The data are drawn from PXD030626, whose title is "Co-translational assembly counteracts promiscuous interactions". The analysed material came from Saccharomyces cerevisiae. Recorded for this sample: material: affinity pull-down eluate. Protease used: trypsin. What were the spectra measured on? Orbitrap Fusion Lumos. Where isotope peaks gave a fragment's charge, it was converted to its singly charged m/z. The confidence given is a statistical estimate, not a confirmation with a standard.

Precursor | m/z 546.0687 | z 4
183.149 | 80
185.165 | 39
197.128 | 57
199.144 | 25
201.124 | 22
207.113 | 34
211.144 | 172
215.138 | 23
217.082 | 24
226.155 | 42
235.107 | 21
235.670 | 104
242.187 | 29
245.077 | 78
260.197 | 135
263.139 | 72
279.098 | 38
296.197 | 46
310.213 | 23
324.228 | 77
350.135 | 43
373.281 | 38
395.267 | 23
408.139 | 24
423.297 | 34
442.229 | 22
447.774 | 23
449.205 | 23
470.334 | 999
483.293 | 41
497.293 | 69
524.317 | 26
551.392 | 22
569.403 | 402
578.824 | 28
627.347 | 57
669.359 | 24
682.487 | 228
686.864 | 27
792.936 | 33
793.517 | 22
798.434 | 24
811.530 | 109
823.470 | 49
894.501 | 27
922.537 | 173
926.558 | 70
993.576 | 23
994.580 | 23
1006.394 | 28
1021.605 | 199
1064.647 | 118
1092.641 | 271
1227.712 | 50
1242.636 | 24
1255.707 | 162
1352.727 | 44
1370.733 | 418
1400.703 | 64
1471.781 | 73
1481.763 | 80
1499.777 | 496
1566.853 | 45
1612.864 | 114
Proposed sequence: KPTDGKPVVVAYDELVPLIK [confident]
Modifications: none | Formula: C102H169N23O29 | Share of listed intensity explained: 88% | Bonds covered: 14 of 19 | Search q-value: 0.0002 | Protein: Clustered mitochondria protein 1 (CLU1, Q03690) | Taxon: Saccharomyces cerevisiae | Order taken from the database: K1-P2, T3-D4, G5-K6, P7-V8, I19-K20
Labelled peaks:
- 470.33: y(4)
- 1499.78: b(14)
- 1370.73: b(13)
- 569.40: y(5)
- 1092.64: b(11)
- 682.49: y(6)
- 1021.61: b(10)
- 922.54: b(9)
- 211.14: int PL
- 1255.71: b(12)
- 260.20: y(2)
- 1064.65: a(11)
- 1612.86: b(15)
- 811.53: y(7)
- 235.67: y(4)++
- 183.15: int PL-CO
- 1481.76: b(14)-H2O
- 245.08: int DE
- 324.23: int PLI
- 1471.78: a(14)
- 926.56: y(8)
- 627.35: b(6)
- 197.13: int PV
- 1227.71: a(12)
- 823.47: b(8)
- 296.20: int PVV
- 1352.73: b(13)-H2O
- 350.14: int AYD
- 226.16: b(2)
- 279.10: int YD
- 373.28: y(3)
- 423.30: int LVPL
- 207.11: int AY-CO
- 242.19: y(2)-H2O
- 199.14: int VV
- 408.14: int YDE
- 217.08: int TD
- 395.27: int PVVV
- 449.21: int VAYD
- 310.21: int LVP
- 793.52: y(7)-H2O
- 442.23: b(4)
- 235.11: int AY